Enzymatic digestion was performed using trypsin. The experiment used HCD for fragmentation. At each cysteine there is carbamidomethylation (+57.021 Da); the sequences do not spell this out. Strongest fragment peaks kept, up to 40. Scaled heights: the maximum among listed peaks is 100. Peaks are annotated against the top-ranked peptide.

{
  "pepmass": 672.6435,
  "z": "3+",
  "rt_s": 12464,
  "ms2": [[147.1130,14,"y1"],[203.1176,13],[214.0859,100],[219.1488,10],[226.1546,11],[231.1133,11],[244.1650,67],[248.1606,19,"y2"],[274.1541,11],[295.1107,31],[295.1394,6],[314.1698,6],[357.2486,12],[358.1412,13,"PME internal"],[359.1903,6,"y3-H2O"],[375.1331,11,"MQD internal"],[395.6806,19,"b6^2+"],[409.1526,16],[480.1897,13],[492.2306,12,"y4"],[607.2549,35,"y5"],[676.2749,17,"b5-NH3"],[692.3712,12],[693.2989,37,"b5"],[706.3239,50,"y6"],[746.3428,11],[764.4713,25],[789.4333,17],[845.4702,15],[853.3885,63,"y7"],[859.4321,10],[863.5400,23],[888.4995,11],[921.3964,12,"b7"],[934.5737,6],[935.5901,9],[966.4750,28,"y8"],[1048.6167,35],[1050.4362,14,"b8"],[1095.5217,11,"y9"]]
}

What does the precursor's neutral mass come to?
2014.909 Da, obtained as 3 × (m/z − 1.00728).

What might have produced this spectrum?
[Carbamyl]-KFMQDPMEIFVDDETK
Estimated confidence: 0.99
Close rivals: none found

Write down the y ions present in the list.
y1, y2, y4, y5, y6, y7, y8 and y9.

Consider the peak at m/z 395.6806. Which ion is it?
The ion b6^2+ accounts for m/z 395.6806: the first 6 residues (KFMQDP), charge 2+.